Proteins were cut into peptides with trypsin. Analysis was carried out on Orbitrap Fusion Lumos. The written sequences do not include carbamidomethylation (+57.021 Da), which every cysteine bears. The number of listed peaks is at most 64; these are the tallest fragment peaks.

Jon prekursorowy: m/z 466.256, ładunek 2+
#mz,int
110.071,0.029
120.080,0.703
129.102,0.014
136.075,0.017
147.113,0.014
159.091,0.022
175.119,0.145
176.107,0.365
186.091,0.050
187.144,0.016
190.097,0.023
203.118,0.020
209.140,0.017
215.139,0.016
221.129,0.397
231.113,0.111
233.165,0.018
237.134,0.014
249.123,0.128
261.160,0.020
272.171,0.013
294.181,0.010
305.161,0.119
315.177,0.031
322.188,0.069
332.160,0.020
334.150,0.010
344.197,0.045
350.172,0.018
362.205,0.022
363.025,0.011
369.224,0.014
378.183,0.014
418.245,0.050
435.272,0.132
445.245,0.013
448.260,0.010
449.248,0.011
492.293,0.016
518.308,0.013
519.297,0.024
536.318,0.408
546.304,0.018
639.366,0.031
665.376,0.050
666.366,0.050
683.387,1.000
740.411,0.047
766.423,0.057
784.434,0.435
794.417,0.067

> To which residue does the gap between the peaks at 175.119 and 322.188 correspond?
gap=147.069; residue=phenylalanine (F); residue mass=147.068

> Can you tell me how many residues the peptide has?
Residue count: 7.

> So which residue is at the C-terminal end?
R (arginine).

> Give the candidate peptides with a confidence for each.
FTFTLFR
Certainty: almost certain

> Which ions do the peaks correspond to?
imm. F (120.080), y1 (175.119), int TL-CO (187.144), int TL (215.139), a2 (221.129), b2-H2O (231.113), int LF-CO (233.165), b2 (249.123), int LF (261.160), y2-NH3 (305.161), y2 (322.188), int TFT-H2O (332.160), int FTL-H2O (344.197), int TFT (350.172), int FTL (362.205), b3-H2O (378.183), y3-NH3 (418.245), y3 (435.272), y4-H2O (518.308), y4-NH3 (519.297), y4 (536.318), y5-H2O (665.376), y5-NH3 (666.366), y5 (683.387), y6-H2O (766.423), y6 (784.434)